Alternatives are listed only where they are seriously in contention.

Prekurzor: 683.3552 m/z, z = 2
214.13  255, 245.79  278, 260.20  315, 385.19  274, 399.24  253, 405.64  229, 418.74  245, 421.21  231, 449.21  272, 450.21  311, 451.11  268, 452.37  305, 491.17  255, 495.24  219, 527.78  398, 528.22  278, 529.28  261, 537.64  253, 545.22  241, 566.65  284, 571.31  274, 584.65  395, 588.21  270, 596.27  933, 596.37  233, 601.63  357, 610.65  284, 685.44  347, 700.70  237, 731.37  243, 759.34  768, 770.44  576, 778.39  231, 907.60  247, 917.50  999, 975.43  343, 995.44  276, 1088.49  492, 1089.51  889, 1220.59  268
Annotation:
260.20 → y2
449.21 → b4
527.78 → y8++
571.31 → y9++
596.27 → b5
759.34 → b6
770.44 → y6
917.50 → y7
975.43 → b8-H2O
1088.49 → b9-H2O
Best candidate: [Glu->pyro-Glu]-ELSHFYFSIIK
Estimated confidence: 0.60
Could also be: none
Precursor neutral mass: 1364.696 Da

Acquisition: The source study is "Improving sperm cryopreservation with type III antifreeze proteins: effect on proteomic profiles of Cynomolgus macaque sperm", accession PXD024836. The digest was prepared with trypsin. Spectra were acquired on timsTOF Pro.